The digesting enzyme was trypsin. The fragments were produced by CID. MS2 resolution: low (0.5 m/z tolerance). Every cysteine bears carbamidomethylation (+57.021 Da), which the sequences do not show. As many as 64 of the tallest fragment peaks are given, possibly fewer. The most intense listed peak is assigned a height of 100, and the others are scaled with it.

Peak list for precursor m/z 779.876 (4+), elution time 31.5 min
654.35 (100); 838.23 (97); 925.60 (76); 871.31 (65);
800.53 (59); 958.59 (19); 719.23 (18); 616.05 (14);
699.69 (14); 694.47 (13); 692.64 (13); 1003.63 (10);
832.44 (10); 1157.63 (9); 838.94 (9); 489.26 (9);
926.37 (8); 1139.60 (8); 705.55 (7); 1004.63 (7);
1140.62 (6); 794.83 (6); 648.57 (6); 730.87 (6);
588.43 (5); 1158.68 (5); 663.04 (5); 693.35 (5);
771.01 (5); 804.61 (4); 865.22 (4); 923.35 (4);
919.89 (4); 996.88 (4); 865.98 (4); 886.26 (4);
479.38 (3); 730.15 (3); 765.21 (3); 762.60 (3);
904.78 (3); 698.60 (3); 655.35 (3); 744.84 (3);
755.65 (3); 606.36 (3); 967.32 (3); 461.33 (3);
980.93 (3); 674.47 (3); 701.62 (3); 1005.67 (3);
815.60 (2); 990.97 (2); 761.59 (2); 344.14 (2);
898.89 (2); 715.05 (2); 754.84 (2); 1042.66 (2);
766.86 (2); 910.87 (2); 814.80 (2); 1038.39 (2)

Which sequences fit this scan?
EDVYVLAHDDDRTERLADNTNANTIGAK (prob. 0.99)

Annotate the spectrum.
ion	m/z
b3	344.14
y5	489.26
b5	606.36
y17^3+	616.05
y18^3+	654.35
y7	674.47
y19^3+	692.64
b18-H2O^3+ or b18-NH3^3+	699.69
b6	719.23
y14^2+	730.15
y22^3+	800.53
y23^3+	838.23
b22^3+	838.94
y25^3+	925.60
y26^3+	958.59
y10	1003.63
y10 iso1	1004.63
b9	1042.66
b10-H2O	1139.60
b10-H2O iso1	1140.62
b10	1157.63
b10 iso1	1158.68

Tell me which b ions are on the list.
b3, b5, b6, b9, b10 and b22.

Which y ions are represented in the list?
y5, y7, y10, y14, y17, y18, y19, y22, y23, y25 and y26.

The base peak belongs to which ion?
Ion y18^3+ is the peak at m/z 654.35: the last 18 residues (DRTERLADNTNANTIGAK), charge 3+.

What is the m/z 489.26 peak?
At m/z 489.26 the ion is y5, which denotes the last 5 residues (TIGAK), charge 1+.